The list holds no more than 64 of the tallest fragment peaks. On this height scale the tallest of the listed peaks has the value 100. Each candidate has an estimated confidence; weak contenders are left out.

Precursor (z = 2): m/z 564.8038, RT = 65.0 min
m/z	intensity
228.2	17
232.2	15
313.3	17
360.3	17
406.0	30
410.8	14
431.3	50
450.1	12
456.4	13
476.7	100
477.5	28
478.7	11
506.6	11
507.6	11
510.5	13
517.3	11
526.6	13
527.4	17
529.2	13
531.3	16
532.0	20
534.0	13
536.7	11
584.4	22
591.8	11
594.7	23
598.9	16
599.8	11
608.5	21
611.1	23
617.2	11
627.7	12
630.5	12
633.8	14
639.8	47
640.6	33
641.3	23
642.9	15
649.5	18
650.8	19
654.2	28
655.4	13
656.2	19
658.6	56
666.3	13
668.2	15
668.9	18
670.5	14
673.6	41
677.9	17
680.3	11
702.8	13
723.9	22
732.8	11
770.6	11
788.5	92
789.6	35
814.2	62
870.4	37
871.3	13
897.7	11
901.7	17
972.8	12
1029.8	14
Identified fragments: 232.2 y2; 360.3 y3; 431.3 y4; 673.6 y6; 788.5 y7; 901.7 y8; 972.8 y9; 1029.8 y10; 228.2 b3; 456.4 b5; 897.7 b9; 527.4 y5-NH3; 313.3 a4; 789.6 y7 isotope
Proposed sequence: VGALDELAQGR
ID confidence: 99%
Formula: C47H81N15O17
Calculated mass: 1127.5935 Da
Share of listed intensity explained: 26%
Bonds covered: 8 of 10
From protein: DNA mismatch repair protein MutS (mutS, A0A8T5CHU7)
Residues: 653-663
Stretches of unproven order: E6-L7, G10-R11

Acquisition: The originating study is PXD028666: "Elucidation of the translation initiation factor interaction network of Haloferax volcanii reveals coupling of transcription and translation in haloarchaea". Source species: Haloferax volcanii. The study maps the protein-protein interaction network of archaeal translation initiation factors and RNA polymerase subunits in Haloferax volcanii. N-terminally His6-tagged baits were overproduced in deletion or wild-type strains, affinity isolated under high salt, and co-isolated proteins identified by LC-MS/MS, with DHFR-overproducing and empty-vector strains as negative controls, in three biological replicates. Sample details: material: cytoplasmic extract, nickel affinity eluate; extract: His6-tag co-affinity isolation, tryptic digest. Enzyme: trypsin. Tandem mass spectra were obtained on LTQ Orbitrap Velos by means of CID fragmentation. Fragments were measured at unit resolution, so match them within 0.5 m/z.